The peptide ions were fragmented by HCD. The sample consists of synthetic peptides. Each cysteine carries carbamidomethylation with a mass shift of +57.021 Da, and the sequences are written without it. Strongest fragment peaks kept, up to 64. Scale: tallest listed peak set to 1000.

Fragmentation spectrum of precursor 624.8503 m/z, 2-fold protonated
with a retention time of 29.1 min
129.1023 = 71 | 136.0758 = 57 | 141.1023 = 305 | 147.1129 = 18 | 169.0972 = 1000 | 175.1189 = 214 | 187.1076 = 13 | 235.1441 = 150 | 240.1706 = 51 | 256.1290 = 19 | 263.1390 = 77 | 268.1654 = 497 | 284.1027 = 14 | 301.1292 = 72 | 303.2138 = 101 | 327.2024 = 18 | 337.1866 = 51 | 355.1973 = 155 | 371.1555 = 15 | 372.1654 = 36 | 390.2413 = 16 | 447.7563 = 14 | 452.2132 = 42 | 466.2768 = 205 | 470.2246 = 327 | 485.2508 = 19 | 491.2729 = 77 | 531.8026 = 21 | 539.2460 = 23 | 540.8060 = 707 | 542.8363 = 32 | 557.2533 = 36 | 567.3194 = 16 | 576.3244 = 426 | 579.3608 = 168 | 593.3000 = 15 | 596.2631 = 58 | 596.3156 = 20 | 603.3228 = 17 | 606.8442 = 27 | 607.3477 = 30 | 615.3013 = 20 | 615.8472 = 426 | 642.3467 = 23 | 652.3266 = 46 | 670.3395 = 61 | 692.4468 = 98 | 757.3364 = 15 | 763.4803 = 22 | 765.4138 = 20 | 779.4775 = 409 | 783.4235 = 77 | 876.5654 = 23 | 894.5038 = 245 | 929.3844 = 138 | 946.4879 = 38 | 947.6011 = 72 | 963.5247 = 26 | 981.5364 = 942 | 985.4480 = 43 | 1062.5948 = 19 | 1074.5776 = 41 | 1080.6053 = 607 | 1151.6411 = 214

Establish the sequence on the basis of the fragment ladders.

The precursor appears at m/z 624.8503 with charge 2+; its neutral mass is 1247.686 Da.

Here is the y series, read from the C-terminus and starting from water plus a proton (19.018):
y1 175.1189: +156.1011 = R
y2 303.2138: +128.0949 = K
y3 466.2768: +163.0630 = Y
y4 579.3608: +113.0840 = L/I
y5 692.4468: +113.0860 = L/I
y6 779.4775: +87.0307 = S
y7 894.5038: +115.0263 = D
y8 981.5364: +87.0326 = S
y9 1080.6053: +99.0689 = V
y10 1151.6411: +71.0358 = A
What remains between the final y ion and the whole peptide (MH+)? 97.05 = P

b ladder as read from the N-terminus, with a proton (1.007) as the base:
b2 169.0972: +168.0899 = possibly A + P
b3 268.1654: +99.0682 = V
b4 355.1973: +87.0319 = S
b5 470.2246: +115.0273 = D
b6 557.2533: +87.0287 = S
b7 670.3395: +113.0862 = L/I
b8 783.4235: +113.0840 = L/I
b9 946.4879: +163.0644 = Y
b10 1074.5776: +128.0897 = K
From the final b ion to the full peptide (MH+, water subtracted): 156.11 = R

The peptide comes out as PAVSDSLLYKR, calculated mass 1247.687 Da. The steps do not tell L from I, so the letters chosen there are not shown by the ladders.

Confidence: 0.99
Fragment matches: [(136.08, "Imm-Y"), (141.10, "a2"), (169.10, "b2"), (175.12, "y1"), (187.11, "internal VS"), (240.17, "a3"), (268.17, "b3"), (303.21, "y2"), (327.20, "a4"), (337.19, "b4-H2O"), (355.20, "b4"), (390.24, "y6++"), (447.76, "y7++"), (452.21, "b5-H2O"), (466.28, "y3"), (470.22, "b5"), (491.27, "y8++"), (531.80, "y9-H2O++"), (539.25, "b6-H2O"), (540.81, "y9++"), (557.25, "b6"), (567.32, "y10-H2O++"), (576.32, "y10++"), (579.36, "y4"), (615.85, "precursor-H2O++"), (642.35, "a7"), (652.33, "b7-H2O"), (670.34, "b7"), (692.45, "y5"), (765.41, "b8-H2O"), (779.48, "y6"), (783.42, "b8"), (894.50, "y7"), (946.49, "b9"), (963.52, "y8-H2O"), (981.54, "y8"), (1062.59, "y9-H2O"), (1074.58, "b10"), (1080.61, "y9"), (1151.64, "y10")]